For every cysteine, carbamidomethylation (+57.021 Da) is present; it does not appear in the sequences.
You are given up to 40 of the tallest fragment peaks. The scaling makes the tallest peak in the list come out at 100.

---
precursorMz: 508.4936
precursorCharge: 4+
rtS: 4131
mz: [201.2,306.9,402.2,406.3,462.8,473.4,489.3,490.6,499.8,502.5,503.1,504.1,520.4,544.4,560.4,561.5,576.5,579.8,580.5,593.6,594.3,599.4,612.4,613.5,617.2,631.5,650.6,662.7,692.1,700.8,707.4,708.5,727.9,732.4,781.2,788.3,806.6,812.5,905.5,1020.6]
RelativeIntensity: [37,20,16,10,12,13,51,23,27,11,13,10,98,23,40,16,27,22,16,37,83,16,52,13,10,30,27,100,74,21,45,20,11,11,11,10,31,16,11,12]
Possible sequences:
* DDDRN[+0.9840]GHIDFITAASNLR | probable, 90%
Monoisotopic mass: 2029.9453 Da; Error: -0.0 ppm; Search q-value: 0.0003; Source protein: Ubiquitin-like modifier-activating enzyme 6 (Uba6, Q8C7R4); Observed mass: 2029.945 Da; Residues the ladder does not order: D1-N5, G6-H7, N16-R18
Marked peaks:
y3	402.2
b7++	406.3
b8++	462.8
y4	489.3
b9++	520.4
y5	560.4
y5 iso1	561.5
b10++	593.6
b5	617.2
y6	631.5
b11++	650.6
b12++	700.8
y7	732.4
b15-H2O++	806.6

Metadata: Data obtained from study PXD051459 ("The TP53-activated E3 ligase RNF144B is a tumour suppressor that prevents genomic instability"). Source organism: Mus musculus. The study asks which proteins the TP53 target E3 ubiquitin ligase RNF144B controls during suppression of transformation. Oncogene-expressing (E1A and HRas G12V) mouse embryonic fibroblasts carrying a control shRNA against Renilla luciferase or an shRNA against Rnf144b were compared by label-free steady-state proteomics in three biological replicates each. The sample: material: oncogene-expressing (E1A, HRas G12V) mouse embryonic fibroblasts; genotype: control shRNA (Renilla); medium: DMEM with 10% FBS. Cleavage enzyme: trypsin. Fragmentation by HCD; spectra measured on Orbitrap Eclipse. MS2 resolution: low (0.5 m/z tolerance).